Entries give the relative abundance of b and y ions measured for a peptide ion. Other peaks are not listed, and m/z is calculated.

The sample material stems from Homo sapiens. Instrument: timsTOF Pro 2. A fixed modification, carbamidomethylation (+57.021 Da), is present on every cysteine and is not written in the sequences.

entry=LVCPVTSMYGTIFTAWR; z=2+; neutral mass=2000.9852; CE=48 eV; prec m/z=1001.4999
peak	mass/charge	height	Annotation
1	373.190	588	b3
2	432.235	999	y3
3	533.283	705	y4
4	569.312	509	b5
5	680.352	911	y5
6	793.436	186	y6
7	951.505	509	y8
8	1114.568	803	y9
9	1245.609	852	y10
10	1332.641	108	y11
11	1629.809	627	y14

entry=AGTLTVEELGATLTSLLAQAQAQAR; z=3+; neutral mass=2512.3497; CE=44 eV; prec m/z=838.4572
peak	mass/charge	height	Annotation
1	230.114	108	b3
2	246.156	95	y2
3	343.198	107	b4
4	374.215	120	y3
5	444.245	217	b5
6	445.252	264	y4
7	543.314	56	b6
8	573.310	539	y5
9	629.349	47	y12^2
10	644.347	999	y6
11	672.356	145	b7
12	736.415	69	y14^2
13	771.934	21	y15^2
14	772.406	704	y7
15	801.399	136	b8
16	843.443	995	y8
17	914.483	96	b9
18	956.527	363	y9
19	971.504	161	b10
20	1042.542	120	b11
21	1069.611	149	y10
22	1143.589	58	b12
23	1156.643	183	y11
24	1221.664	110	y24^2
25	1256.673	30	b13
26	1257.691	86	y12
27	1370.775	42	y13
28	1471.823	53	y14
29	1599.881	34	y16

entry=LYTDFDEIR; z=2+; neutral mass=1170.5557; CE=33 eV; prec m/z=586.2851
peak	mass/charge	height	Annotation
1	288.203	282	y2
2	378.202	326	b3
3	417.246	214	y3
4	532.273	427	y4
5	679.341	974	y5
6	794.368	340	y6
7	895.416	999	y7
8	1058.479	446	y8

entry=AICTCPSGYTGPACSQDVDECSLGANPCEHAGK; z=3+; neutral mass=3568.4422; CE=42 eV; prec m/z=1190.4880
peak	mass/charge	height	Annotation
1	412.230	552	y4
2	606.237	999	b5
3	701.304	552	y6
4	703.290	566	b6
5	765.327	643	y14^2
6	822.841	873	y15^2
7	872.375	755	y16^2
8	912.399	734	y8
9	983.436	587	y9
10	1010.407	545	b9
11	1040.458	356	y10
12	1111.455	210	b10
13	1117.449	740	y20^2
14	1168.476	943	b11
15	1280.528	489	y24^2
16	1482.613	894	y28^2

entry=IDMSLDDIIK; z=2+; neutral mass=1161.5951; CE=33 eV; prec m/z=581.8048
peak	mass/charge	height	Annotation
1	229.118	999	b2
2	360.159	465	b3
3	447.191	501	b4
4	488.308	436	y4
5	603.335	415	y5
6	675.302	280	b6
7	716.419	362	y6
8	790.329	407	b7
9	803.451	535	y7
10	934.491	214	y8
11	1049.518	243	y9

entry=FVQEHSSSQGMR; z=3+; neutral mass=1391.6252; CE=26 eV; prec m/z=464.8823
peak	mass/charge	height	Annotation
1	491.239	999	y4
2	509.722	986	y9^2
3	544.244	637	b10^2
4	573.751	830	y10^2
5	578.271	580	y5
6	665.304	406	y6
7	752.336	537	y7
8	889.394	531	y8
9	902.400	425	b8
10	1018.437	524	y9
11	1087.480	381	b10

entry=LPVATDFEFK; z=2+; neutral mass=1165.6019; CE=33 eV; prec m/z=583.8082
peak	mass/charge	height	Annotation
1	423.224	594	y3
2	570.292	475	y4
3	685.319	650	y5
4	786.367	734	y6
5	857.404	999	y7
6	873.435	433	b8
7	956.472	755	y8
8	1053.525	524	y9

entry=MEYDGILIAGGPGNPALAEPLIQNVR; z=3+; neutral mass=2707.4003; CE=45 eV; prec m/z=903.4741
peak	mass/charge	height	Annotation
1	261.090	75	b2
2	274.187	53	y2
3	371.732	41	y6^2
4	388.230	106	y3
5	420.259	168	y7^2
6	424.154	76	b3
7	484.780	40	y8^2
8	516.289	143	y4
9	539.181	104	b4
10	576.840	51	y10^2
11	596.202	132	b5
12	612.359	40	y11^2
13	629.373	239	y5
14	660.885	145	y12^2
15	709.286	248	b6
16	717.907	48	y13^2
17	742.457	110	y6
18	746.418	49	y14^2
19	794.944	72	y15^2
20	822.370	292	b7
21	823.455	90	y16^2
22	839.510	999	y7
23	851.965	63	y17^2
24	887.484	82	y18^2
25	935.454	195	b8
26	944.026	33	y19^2
27	968.552	288	y8
28	1000.568	42	y20^2
29	1006.491	90	b9
30	1039.589	340	y9
31	1063.513	47	b10
32	1085.621	8	y22^2
33	1120.534	64	b11
34	1152.674	302	y10
35	1217.587	35	b12
36	1223.711	39	y11
37	1224.666	22	y24^2
38	1274.609	44	b13
39	1320.763	165	y12
40	1388.651	58	b14
41	1434.806	54	y13
42	1485.704	12	b15
43	1491.828	19	y14
44	1556.741	8	b16
45	1588.881	24	y15
46	1645.902	20	y16